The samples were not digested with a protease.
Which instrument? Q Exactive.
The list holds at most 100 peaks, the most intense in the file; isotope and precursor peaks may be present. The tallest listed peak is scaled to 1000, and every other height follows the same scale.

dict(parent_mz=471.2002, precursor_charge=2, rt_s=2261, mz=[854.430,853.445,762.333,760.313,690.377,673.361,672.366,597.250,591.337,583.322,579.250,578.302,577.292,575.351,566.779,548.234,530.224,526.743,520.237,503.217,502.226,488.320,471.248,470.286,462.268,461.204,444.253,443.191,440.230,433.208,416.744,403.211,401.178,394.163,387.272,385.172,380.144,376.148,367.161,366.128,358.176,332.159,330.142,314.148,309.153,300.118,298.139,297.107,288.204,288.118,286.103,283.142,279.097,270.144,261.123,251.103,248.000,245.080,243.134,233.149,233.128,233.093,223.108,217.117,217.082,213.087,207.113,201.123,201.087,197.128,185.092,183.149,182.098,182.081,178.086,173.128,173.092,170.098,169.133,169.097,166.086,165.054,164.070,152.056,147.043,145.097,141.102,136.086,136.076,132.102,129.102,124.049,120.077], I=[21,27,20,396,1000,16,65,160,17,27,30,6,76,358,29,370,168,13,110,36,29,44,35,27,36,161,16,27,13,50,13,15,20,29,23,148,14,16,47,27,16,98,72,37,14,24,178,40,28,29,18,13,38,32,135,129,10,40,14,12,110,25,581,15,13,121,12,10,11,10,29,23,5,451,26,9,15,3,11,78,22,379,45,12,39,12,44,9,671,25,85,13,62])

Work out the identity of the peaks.
136.076 Imm-Y; 182.081 y1; 760.313 b7; 548.234 b5; 298.139 int(PAE); 530.224 b5-H2O; 461.204 b4; 597.250 int(PAESPD); 385.172 int(PAES); 261.123 b2; 233.128 a2; 520.237 a5; 332.159 b3; 433.208 a4; 164.070 y1-H2O; 297.107 y2; 279.097 y2-H2O; 314.148 b3-H2O; 288.118 int(AES); 394.163 y3; 443.191 b4-H2O; 300.118 int(SPD); 376.148 y3-H2O

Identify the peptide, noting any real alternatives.
1. YPAESPDY | 0.99